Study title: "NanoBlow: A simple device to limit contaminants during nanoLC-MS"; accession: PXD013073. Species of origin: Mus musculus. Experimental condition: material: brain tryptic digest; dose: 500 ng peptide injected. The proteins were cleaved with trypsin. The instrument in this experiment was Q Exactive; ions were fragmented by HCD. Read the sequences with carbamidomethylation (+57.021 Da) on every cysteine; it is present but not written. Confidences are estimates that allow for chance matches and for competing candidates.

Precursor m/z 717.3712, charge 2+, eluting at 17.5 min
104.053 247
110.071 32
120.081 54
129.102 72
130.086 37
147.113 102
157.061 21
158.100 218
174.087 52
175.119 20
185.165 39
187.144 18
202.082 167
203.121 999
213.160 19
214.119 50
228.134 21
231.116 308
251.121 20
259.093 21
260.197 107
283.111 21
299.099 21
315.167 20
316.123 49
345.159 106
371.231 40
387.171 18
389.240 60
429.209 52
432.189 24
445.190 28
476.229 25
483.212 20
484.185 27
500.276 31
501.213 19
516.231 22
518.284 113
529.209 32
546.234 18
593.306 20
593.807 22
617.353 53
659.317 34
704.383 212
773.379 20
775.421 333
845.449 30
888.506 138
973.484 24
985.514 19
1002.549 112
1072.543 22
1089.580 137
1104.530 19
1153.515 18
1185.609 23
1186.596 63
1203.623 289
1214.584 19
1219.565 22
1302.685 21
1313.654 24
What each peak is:
imm M 104.053
y1-H2O 129.102
y1-NH3 130.086
y1 147.113
int NS-CO 174.087
int NS 202.082
a2 203.121
int VN 214.119
int NL 228.134
b2 231.116
int EE 259.093
y2 260.197
int SNL 315.167
int NSN 316.123
b3 345.159
y3-H2O 371.231
y3 389.240
int NSNL 429.209
b4 432.189
int SVEE 445.190
y4-H2O 500.276
y4 518.284
b5-NH3 529.209
b5 546.234
y11-H2O++ 593.306
y11-NH3++ 593.807
y5 617.353
b6 659.317
y6 704.383
y7 775.421
y8 888.506
y9-NH3 985.514
y9 1002.549
y10-NH3 1072.543
y10 1089.580
y11-H2O 1185.609
y11-NH3 1186.596
y11 1203.623
y12 1302.685
What it could be:
* MVNSNLASVEELK (prob. 99%)
Elemental formula: C60H104N16O22S | Monoisotopic mass: 1432.7232 Da | Precursor mass error: +3.3 ppm | Bond coverage: 12 of 12 | Measured neutral mass: 1432.728 Da | Residues the ladder does not order: none